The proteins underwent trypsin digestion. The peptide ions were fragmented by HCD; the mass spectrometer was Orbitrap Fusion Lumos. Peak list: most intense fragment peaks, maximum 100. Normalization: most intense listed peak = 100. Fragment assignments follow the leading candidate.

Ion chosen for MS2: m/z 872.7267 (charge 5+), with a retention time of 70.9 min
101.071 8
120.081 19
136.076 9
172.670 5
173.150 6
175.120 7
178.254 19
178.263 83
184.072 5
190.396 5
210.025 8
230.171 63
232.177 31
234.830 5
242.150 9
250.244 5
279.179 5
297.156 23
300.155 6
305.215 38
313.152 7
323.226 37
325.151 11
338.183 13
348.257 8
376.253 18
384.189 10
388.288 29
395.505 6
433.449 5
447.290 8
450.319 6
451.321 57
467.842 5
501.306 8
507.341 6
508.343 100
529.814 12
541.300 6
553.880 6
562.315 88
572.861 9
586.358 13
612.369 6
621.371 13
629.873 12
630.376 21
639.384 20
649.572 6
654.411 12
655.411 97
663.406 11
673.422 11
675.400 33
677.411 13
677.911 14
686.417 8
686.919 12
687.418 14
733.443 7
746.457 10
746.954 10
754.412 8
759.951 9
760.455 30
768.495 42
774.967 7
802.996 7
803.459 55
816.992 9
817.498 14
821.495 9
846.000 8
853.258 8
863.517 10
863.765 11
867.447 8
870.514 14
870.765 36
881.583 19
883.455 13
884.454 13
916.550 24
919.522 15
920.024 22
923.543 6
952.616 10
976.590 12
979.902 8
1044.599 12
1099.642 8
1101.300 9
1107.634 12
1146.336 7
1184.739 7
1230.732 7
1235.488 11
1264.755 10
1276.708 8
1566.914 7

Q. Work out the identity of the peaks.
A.
- 451.321: y1 +K[+304.2071]
- 508.343: y2 +G
- 655.411: y3 +F
- 768.495: y4 +L
- 881.583: y5 +L
- 952.616: y6 +A
- 1264.755: y9 +PSQ
- 376.253: b1 +[+304.2071]-A
- 447.290: b2 +A
- 562.315: b3 +D
- 675.400: b4 +L
- 803.459: b5 +Q
- 916.550: b6 +I
- 1044.599: b7 +Q
- 919.522: b11(2+)
- 976.590: b15(3+)
- 846.000: b10-H2O(2+)
- 348.257: a1
- 300.155: ADL internal
- 313.152: PSQ internal
- 384.189: APSQ internal
- 760.455: TK[+304.2071]EP internal
- 101.071: imm(Q)
- 120.081: imm(F)
- 305.215: intact tag
- 920.024: b11(2+) 13C

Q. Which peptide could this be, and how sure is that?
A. [+304.2071]-AADLQIQMTK[+304.2071]EPQK[+304.2071]K[+304.2071]PAPSQALLFGK[+304.2071] (0.99)

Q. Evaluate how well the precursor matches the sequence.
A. The calculated value is m/z 872.7239, and the resulting error is +3.2 ppm.

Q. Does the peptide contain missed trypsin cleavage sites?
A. 2; cleavage was missed after K10 and K14.

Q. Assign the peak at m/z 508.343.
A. The m/z 508.343 peak is y2, meaning the last 2 residues (GK), charge 1+.

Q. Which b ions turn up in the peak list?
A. b1, b2, b3, b4, b5, b6, b7, b11 and b15.